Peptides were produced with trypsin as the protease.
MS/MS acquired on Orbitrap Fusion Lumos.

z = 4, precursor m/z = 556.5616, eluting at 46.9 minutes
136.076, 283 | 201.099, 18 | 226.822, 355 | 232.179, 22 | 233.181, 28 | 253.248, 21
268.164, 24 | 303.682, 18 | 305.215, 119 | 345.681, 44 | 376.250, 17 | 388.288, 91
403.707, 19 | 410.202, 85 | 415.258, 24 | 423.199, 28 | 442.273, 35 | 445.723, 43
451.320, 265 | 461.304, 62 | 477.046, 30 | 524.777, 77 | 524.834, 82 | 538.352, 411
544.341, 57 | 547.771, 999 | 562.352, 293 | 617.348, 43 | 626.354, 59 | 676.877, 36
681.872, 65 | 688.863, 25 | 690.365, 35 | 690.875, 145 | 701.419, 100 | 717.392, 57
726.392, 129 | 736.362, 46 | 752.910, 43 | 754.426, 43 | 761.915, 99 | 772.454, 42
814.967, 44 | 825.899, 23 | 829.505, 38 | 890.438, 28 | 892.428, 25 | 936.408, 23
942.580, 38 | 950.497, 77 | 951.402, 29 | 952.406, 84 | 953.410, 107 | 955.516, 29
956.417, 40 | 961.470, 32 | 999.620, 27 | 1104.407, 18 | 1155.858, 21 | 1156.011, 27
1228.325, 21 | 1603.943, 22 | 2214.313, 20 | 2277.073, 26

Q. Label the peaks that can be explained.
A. [(136.076, "imm Y"), (268.164, "int(PAV)"), (305.215, "intact tag"), (415.258, "b5(2+)"), (423.199, "int(LGHD)"), (451.320, "y1"), (538.352, "y2"), (544.341, "b2-H2O"), (562.352, "b2"), (617.348, "b9-H2O(2+)"), (626.354, "b9(2+)"), (681.872, "b10-H2O(2+)"), (688.863, "y10-H2O(2+)"), (690.875, "b10(2+)"), (701.419, "y3"), (717.392, "b11-H2O(2+)"), (726.392, "b11(2+)"), (752.910, "b12-H2O(2+)"), (761.915, "b12(2+)"), (772.454, "y4"), (829.505, "b5"), (955.516, "y6-NH3"), (999.620, "b7")]

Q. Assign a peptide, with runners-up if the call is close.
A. EK(tmtpro)PAVLGHDEAAYSK(tmtpro) - 99%

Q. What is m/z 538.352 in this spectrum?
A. The peak at m/z 538.352 is assigned to y2, which represents the last 2 residues (SK), charge 1+.